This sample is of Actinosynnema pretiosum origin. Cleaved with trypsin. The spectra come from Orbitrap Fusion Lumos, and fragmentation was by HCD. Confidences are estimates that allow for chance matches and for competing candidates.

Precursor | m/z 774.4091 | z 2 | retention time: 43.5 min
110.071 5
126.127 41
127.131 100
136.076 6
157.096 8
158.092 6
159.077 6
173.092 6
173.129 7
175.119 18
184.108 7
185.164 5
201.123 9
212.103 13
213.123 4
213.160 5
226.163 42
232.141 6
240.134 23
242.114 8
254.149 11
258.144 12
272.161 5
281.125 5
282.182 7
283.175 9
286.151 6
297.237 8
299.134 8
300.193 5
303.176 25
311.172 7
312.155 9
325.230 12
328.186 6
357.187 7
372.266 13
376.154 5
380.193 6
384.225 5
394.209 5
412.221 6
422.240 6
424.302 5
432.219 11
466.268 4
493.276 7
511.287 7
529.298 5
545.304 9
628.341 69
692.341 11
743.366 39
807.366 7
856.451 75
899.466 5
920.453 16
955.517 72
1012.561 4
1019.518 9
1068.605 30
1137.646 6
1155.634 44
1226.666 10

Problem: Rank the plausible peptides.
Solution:
  VGTASLVLDM[Oxidation]IEAGR (prob. 99%)

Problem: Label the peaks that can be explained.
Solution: 157.096 (b2) | 158.092 (y1-17) | 175.119 (y1) | 232.141 (y2) | 240.134 (b3-18) | 258.144 (b3) | 286.151 (y3-17) | 303.176 (y3) | 311.172 (b4-18) | 432.219 (y4) | 511.287 (b6-18) | 529.298 (b6) | 545.304 (y5) | 628.341 (y6-64) | 692.341 (y6) | 743.366 (y7-64) | 807.366 (y7) | 856.451 (y8-64) | 920.453 (y8) | 955.517 (y9-64) | 1019.518 (y9) | 1068.605 (y10-64) | 1155.634 (y11-64) | 1226.666 (y12-64)

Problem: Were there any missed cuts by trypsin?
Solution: The peptide contains none.